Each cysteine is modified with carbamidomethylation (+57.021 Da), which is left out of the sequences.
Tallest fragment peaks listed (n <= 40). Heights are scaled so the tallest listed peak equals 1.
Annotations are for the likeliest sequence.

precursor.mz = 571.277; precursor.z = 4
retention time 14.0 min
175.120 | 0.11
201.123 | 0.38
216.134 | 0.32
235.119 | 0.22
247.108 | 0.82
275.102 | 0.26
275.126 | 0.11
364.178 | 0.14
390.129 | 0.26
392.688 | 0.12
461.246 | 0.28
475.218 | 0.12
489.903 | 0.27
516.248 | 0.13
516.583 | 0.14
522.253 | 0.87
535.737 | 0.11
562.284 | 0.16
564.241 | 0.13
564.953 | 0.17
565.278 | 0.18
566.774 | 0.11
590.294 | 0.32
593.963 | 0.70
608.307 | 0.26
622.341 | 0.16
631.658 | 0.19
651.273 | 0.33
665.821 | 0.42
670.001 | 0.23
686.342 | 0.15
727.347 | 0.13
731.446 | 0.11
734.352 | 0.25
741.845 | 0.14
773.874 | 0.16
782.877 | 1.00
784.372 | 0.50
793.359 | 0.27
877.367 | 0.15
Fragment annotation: y(1) 175.120 | int. IS 201.123 | int. SK 216.134 | int. PH 235.119 | a(2) 247.108 | b(2) 275.102 | y(6)²⁺ 364.178 | b(3) 390.129 | y(7)²⁺ 392.688 | y(4) 461.246 | y(13)³⁺ 489.903 | y(14)³⁺ 522.253 | y(15)³⁺ 564.953 | prec-H2O⁴⁺ 566.774 | y(5) 590.294 | y(16)³⁺ 593.963 | y(11)²⁺ 608.307 | y(17)³⁺ 631.658 | y(12)²⁺ 665.821 | y(18)³⁺ 670.001 | y(6) 727.347 | y(13)²⁺ 734.352 | y(14)-H2O²⁺ 773.874 | y(14)²⁺ 782.877 | y(7) 784.372
Call: (-17.03)-QYDISKPHDTTTKGHETQGR
Match confidence: confident
Mods: cyclisation to pyroglutamate on the N-terminus; Molecular formula: C96H148N30O35; Intensity explained: 78%; Cleavages seen: 13 of 19; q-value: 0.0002; Source protein: Oleosin 21.2 kDa (At5g40420, Q39165); Organism: Arabidopsis thaliana; Order not shown by the fragments: Q1-Y2, T10-K13, T17-G19

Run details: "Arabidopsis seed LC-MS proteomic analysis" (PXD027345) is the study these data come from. In terms of species, the sample is from Arabidopsis thaliana. Experimental condition: strain: Columbia-0; material: germinating seeds; genotype: wild type; extract: total protein, chloroform/methanol precipitation, tryptic digest. Enzyme: trypsin. Fragmentation by HCD; spectra measured on Q Exactive HF.